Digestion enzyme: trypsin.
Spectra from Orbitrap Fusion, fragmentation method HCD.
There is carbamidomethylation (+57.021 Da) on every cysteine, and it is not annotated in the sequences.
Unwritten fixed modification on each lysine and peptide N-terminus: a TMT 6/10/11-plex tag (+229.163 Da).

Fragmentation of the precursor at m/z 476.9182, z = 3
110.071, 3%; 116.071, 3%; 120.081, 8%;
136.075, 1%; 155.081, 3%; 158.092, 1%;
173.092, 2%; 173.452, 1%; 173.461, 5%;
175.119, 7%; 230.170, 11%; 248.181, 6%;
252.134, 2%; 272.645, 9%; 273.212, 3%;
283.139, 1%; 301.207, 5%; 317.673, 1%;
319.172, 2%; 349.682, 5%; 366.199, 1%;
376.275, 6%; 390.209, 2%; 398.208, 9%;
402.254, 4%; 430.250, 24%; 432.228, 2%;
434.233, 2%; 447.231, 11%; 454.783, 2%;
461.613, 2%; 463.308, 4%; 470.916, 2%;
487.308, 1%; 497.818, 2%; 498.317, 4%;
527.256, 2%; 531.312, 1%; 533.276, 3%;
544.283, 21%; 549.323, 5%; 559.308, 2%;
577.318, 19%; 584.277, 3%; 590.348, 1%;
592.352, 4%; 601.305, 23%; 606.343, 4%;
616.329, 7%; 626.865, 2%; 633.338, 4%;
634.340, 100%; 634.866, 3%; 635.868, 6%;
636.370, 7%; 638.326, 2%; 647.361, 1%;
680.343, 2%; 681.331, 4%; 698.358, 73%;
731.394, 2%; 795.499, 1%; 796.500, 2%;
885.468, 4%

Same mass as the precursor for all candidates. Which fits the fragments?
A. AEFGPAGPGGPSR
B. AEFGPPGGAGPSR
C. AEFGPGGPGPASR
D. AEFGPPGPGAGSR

Answer: D
Ion matches (b and y): 9 for A, 13 for B, 9 for C and 16 for D.

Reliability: 99%
Annotation:
  634.340 b4
  698.358 y8
  430.250 b2
  601.305 y7
  544.283 y6
  577.318 b3
  447.231 y5
  230.170 cleaved tag
  398.208 y9^2
  272.645 y6^2
  120.081 Imm-F
  175.119 y1
  616.329 b4-H2O
  549.323 a3
  301.207 b1
  349.682 y8^2
  606.343 a4
  885.468 b7
  402.254 a2
  681.331 y8-NH3
  155.081 internal GP
  584.277 y7-NH3
  273.212 a1
  390.209 y4
  252.134 internal GPP
  731.394 b5
  527.256 y6-NH3
  559.308 b3-H2O
  680.343 y8-H2O
  470.916 prec-H2O^3
  319.172 y3
  158.092 y1-NH3
  283.139 internal GPGA